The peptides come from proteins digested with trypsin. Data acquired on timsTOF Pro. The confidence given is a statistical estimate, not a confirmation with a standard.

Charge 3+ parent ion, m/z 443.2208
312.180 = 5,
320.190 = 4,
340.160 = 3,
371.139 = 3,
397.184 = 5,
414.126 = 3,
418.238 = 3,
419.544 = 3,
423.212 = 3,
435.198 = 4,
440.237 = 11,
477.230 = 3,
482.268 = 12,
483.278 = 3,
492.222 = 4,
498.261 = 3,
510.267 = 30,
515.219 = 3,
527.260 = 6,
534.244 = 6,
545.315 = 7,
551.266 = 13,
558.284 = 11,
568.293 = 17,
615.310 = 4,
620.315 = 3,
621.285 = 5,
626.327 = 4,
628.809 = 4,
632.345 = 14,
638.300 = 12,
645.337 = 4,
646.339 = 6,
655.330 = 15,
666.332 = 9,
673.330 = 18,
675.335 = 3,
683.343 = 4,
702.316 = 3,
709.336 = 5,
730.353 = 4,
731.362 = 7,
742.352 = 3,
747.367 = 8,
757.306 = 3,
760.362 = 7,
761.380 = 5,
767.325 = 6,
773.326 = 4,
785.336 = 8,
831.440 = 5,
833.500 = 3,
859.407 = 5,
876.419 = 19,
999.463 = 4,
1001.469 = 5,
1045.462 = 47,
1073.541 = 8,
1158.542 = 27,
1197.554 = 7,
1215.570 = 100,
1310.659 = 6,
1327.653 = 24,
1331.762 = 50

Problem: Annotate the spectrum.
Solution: 510.267 b4; 1327.653 p; 673.330 b5; 568.293 y4; 655.330 y5; 551.266 y4-NH3; 638.300 y5-NH3; 440.237 y3; 760.362 b6; 312.180 y2; 397.184 b3; 645.337 a5; 999.463 b8-NH3; 742.352 b6-H2O; 423.212 y3-NH3

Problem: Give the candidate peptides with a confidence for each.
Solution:
1) [-17.0265]-QRELYSQQHR | 99%

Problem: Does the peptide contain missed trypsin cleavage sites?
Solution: Count: 1. Location: after R2.

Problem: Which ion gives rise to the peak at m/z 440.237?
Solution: The identity of the m/z 440.237 peak is y3: the last 3 residues (QHR), charge 1+.

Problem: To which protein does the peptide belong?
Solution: Nuclear receptor coactivator 1 (Ncoa1, P70365), residues 1119 to 1128.

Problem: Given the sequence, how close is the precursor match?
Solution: The m/z should be 443.2216 in theory, so the error is -1.7 ppm.